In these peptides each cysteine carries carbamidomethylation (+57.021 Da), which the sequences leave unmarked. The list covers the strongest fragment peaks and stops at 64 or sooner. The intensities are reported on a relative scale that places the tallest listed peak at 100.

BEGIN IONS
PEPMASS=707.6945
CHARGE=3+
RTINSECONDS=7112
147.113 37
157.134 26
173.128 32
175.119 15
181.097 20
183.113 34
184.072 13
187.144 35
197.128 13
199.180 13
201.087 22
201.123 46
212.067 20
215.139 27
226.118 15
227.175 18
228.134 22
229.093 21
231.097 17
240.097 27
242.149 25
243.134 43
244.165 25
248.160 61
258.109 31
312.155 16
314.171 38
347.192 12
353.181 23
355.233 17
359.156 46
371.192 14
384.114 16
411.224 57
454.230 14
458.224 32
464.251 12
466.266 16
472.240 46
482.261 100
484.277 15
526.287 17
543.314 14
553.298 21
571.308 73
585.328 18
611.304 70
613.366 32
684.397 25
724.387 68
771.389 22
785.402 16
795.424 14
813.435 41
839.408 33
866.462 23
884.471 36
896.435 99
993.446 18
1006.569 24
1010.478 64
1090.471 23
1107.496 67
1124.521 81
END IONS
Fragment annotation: 147.113 [y1]; 248.160 [y2]; 411.224 [y3]; 482.261 [y4]; 611.304 [y5]; 724.387 [y6]; 839.408 [y7]; 896.435 [y8]; 1010.478 [y9]; 1124.521 [y10]; 201.123 [b2]; 458.224 [b4]; 571.308 [b5]; 684.397 [b6]; 813.435 [b7]; 884.471 [b8]; 464.251 [y4-H2O]; 993.446 [y9-NH3]; 1107.496 [y10-NH3]; 183.113 [b2-H2O]; 312.155 [b3-H2O]; 553.298 [b5-H2O]; 795.424 [b7-H2O]; 866.462 [b8-H2O]; 173.128 [a2]; 543.314 [a5]; 199.180 [LI-CO internal]; 201.087 [EA internal]; 215.139 [IE-CO internal]; 227.175 [LI internal]; 228.134 [IN internal]; 229.093 [NN internal]; 231.097 [TE internal]; 240.097 [EQ-H2O internal]; 242.149 [QL internal]; 243.134 [IE internal]; 258.109 [EQ internal]; 314.171 [IEA internal]; 353.181 [EQL-H2O internal]; 355.233 [QLI internal]; 359.156 [TEQ internal]; 371.192 [EQL internal]; 472.240 [TEQL internal]; 484.277 [EQLI internal]
Ranked matches:
#1 VTEQLIEAINNGDLEAYTK [99%]
Chemical formula: C92H149N23O34 | Error: -1.0 ppm | Backbone bonds with an ion: 16 of 18 | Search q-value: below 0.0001 | Source protein: calcium/calmodulin-dependent protein kinase (camk2d1, A0A8C4HNH2) | Species: Dicentrarchus labrax | Precursor neutral mass: 2120.062 Da

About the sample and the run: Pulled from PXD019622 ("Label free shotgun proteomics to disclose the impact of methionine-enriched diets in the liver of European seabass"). The origin of the sample is Dicentrarchus labrax. Experimental condition: material: liver; time: 85 days of feeding. For digestion, trypsin was used. What were the spectra measured on? Q Exactive.